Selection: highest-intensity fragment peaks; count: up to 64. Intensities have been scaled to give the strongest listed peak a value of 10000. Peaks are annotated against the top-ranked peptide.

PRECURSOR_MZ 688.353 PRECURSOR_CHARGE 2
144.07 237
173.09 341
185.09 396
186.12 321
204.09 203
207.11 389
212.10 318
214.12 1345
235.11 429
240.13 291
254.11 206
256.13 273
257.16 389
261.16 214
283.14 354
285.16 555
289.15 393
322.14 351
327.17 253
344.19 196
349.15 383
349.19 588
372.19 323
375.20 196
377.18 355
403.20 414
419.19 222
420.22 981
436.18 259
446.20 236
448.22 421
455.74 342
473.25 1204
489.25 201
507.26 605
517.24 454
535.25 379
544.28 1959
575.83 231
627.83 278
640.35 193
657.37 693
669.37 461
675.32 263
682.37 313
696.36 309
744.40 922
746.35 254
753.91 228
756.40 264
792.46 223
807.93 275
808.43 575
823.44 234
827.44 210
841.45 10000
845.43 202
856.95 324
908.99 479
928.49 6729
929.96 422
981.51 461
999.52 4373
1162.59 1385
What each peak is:
- 173.09: y(2)
- 185.09: internal SP
- 186.12: a(3)
- 207.11: internal YA-28
- 214.12: b(3)
- 235.11: internal YA
- 256.13: internal ASP
- 322.14: internal YAS
- 349.19: a(4)
- 377.18: b(4)
- 419.19: internal YASP
- 420.22: a(5)
- 448.22: b(5)
- 455.74: y(10)-18^2+
- 473.25: y(5)
- 507.26: a(6)
- 517.24: b(6)-18
- 535.25: b(6)
- 544.28: y(6)
- 640.35: y(7)-17
- 657.37: y(7)
- 744.40: y(8)
- 823.44: y(9)-18
- 841.45: y(9)
- 928.49: y(10)
- 981.51: y(11)-18
- 999.52: y(11)
- 1162.59: y(12)
Sequences that fit:
#1 GGVYASPSIAGSRPG (0.99)
Mods: none; Molecular formula: C59H94N18O20; Calculated mass: 1374.6892 Da; Bonds covered: 9 of 14; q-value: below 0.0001; Protein match: Sphingosine-1-phosphate lyase 1 (Sgpl1, Q8R0X7); Protein positions: 384-398; Protein's organism: Mus musculus; Order taken from the database: G1-V3, G11-R13, P14-G15

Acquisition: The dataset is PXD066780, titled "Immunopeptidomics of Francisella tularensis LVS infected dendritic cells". The study identifies MHC class II peptides from Francisella tularensis presented by mouse bone marrow-derived dendritic cells infected with the LVS strain or its dsbA deletion mutant, with lipopolysaccharide-stimulated uninfected cells as controls. It also compares the proteomes of in vitro cultured LVS and LVS dsbA mutant bacteria by label-free quantitation. There was no protease digestion in this experiment. Instrument used: Q Exactive.